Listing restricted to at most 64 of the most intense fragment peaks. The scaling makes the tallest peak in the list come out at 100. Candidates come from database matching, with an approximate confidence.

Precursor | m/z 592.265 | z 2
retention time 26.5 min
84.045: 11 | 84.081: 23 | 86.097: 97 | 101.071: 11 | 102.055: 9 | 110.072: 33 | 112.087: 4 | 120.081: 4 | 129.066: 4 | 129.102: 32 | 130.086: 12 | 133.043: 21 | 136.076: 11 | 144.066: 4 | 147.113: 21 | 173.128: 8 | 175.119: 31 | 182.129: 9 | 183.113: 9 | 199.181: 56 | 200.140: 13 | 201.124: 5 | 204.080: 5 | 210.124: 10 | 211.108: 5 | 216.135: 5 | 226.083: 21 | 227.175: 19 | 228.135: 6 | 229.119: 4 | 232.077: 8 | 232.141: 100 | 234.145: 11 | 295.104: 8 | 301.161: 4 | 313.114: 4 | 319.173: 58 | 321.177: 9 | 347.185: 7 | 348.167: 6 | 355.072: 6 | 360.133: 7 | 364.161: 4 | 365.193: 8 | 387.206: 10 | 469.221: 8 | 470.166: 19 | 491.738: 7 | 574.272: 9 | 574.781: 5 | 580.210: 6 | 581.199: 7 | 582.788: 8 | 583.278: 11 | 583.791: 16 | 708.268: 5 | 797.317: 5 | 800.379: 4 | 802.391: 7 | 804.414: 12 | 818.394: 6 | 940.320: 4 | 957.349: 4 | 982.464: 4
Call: IIC(+57.02)AQQC(+47.98)SGR
Assignment confidence: highly likely, 90%
Also possible: none found
Modified residues: carbamidomethylation on C3 and trioxidation on C7 | Chemical formula: C44H78N16O18S2 | Calculated mass: 1182.5121 Da | Bonds covered: 6 of 9 | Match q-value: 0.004 | Protein: Epidermal growth factor receptor (EGFR, P00533) | Location: 213-222 | Organism: Homo sapiens | Measured neutral mass: 1182.515 Da | Stretches of unproven order: A4-Q6
Peak labels:
84.045,Imm-Q-NH3
86.097,Imm-L/I
101.071,Imm-Q
112.087,Imm-R-NH3
133.043,Imm-C(cam)
175.119,y1
199.181,a2
204.080,C(+57.02)A-CO internal
227.175,b2
232.077,C(+57.02)A internal
232.141,y2
301.161,y3-H2O
319.173,y3
360.133,C(+57.02)AQ internal
387.206,b3
470.166,y4
580.210,y5-H2O
581.199,y5-NH3
708.268,y6-H2O
797.317,y7
940.320,y8-NH3
957.349,y8

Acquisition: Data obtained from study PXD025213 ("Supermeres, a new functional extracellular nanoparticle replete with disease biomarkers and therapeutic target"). This sample is of Homo sapiens origin. Proteolysis: trypsin. Run on Q Exactive Plus, fragmented with HCD.